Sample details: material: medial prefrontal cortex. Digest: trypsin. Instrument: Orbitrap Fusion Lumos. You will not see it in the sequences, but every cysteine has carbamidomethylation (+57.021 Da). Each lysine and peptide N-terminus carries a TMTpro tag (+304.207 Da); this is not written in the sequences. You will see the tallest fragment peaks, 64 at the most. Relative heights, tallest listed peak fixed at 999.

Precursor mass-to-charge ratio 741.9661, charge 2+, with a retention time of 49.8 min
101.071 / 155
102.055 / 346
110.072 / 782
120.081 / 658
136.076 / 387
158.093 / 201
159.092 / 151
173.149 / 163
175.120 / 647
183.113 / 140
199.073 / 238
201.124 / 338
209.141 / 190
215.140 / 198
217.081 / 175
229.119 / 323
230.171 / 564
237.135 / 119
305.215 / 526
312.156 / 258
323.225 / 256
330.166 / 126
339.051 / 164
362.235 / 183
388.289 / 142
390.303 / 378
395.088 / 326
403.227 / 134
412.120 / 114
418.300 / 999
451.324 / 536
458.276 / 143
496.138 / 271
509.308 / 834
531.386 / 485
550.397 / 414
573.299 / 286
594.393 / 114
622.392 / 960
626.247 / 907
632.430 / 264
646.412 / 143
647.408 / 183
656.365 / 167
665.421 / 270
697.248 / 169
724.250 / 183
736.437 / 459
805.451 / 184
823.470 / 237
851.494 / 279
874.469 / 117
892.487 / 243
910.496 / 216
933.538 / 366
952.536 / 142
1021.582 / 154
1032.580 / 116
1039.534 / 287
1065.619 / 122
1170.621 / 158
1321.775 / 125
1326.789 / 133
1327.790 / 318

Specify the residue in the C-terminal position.
Lysine, K.

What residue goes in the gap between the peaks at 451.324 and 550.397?
Peak-to-peak difference 99.073; matches valine (V), residue mass 99.068.

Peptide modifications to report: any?
No, none.

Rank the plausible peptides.
1. LLTWDVK - 99%

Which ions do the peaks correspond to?
imm W 159.092, tag ion 305.215, a1 390.303, b1 418.300, y1 451.324, b2 531.386, y2 550.397, b3 632.430, y3-H2O 647.408, y3 665.421, y4 851.494, b5 933.538, y5 952.536, y6 1065.619